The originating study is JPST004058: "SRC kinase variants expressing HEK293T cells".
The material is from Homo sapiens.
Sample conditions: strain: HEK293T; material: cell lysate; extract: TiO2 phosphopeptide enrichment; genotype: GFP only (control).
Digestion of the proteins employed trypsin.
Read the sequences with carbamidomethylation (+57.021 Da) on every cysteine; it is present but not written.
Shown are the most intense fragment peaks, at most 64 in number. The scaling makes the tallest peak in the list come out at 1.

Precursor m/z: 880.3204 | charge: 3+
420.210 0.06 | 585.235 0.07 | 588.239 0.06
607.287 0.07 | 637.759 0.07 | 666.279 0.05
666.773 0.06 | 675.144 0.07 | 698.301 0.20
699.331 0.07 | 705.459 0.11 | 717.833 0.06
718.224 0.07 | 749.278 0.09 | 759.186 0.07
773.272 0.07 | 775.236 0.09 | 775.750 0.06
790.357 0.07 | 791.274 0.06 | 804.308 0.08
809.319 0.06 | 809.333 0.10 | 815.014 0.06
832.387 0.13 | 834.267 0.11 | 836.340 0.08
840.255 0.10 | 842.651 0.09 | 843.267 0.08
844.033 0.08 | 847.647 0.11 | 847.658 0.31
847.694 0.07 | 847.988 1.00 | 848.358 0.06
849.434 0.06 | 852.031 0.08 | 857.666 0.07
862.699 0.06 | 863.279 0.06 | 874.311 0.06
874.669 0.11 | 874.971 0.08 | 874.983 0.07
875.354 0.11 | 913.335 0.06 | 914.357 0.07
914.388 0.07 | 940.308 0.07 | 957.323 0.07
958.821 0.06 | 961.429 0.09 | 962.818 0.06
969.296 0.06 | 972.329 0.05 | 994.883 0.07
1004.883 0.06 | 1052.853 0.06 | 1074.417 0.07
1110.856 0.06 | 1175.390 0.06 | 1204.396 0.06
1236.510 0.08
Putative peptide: KETWDTAEEDS[Phospho]GT[Phospho]DSEYDESGK
Reliability: 0.75
Other possibilities: KETWDTAEEDS[Phospho]GTDS[Phospho]EYDESGK (confidence 0.10)
The fragments leave the site open.
Protein's organism: Homo sapiens
Peak identities for the first candidate: {"y4": 420.210, "y11-H3PO4^2+": 585.235, "b11-H3PO4^2+": 637.759, "b12-H3PO4^2+": 666.279, "y6": 698.301, "y13^2+": 775.236, "y7-H2O": 809.333, "b7": 832.387, "parent-H3PO4^3+": 847.658, "b14^2+": 863.279, "parent-H2O^3+": 874.311, "b8": 961.429, "b17^2+": 1052.853}